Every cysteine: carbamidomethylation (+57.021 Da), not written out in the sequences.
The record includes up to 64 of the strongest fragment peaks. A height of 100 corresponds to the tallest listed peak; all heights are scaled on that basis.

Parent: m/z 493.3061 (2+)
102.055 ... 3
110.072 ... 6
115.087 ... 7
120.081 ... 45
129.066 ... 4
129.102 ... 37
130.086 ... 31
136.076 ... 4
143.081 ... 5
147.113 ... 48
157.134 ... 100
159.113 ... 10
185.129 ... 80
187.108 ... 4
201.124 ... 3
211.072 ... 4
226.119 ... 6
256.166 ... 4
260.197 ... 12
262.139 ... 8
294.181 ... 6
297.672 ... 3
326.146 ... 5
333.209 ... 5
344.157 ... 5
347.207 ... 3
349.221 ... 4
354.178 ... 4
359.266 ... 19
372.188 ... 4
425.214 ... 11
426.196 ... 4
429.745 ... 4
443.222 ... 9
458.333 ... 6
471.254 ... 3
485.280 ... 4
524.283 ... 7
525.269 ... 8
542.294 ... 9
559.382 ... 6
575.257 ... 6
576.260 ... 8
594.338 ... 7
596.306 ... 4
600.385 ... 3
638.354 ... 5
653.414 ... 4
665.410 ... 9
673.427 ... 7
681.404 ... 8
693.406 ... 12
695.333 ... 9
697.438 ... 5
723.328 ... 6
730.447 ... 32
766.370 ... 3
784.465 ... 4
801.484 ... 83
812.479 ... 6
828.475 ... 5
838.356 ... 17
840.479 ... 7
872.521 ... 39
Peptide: LAAGNTVVIK, 99%
Chemical formula: C44H80N12O13; Theoretical neutral mass: 984.5968 Da; Error: +0.9 ppm; Share of listed intensity explained: 64%; Cleavages seen: 9 of 9; Protein match: Cytosolic 10-formyltetrahydrofolate dehydrogenase (ALDH1L1, O75891); Protein's organism: Homo sapiens; Measured neutral mass: 984.598 Da; Order not shown by the fragments: none
Assigned peaks:
ion	m/z
a2	157.134
y8	801.484
b2	185.129
y1	147.113
y9	872.521
y1-H2O	129.102
y7	730.447
y1-NH3	130.086
y3	359.266
y2	260.197
y6	673.427
int. AA-CO	115.087
y5	559.382
y4	458.333
int. AA	143.081
int. AGNT	344.157
b3	256.166
int. AG	129.066
int. GNTV	372.188
y8-NH3	784.465
int. TV	201.124

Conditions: Species of origin: Homo sapiens. Sample conditions: method: Q Exactive, LC-MS/MS. Precursors were fragmented using HCD.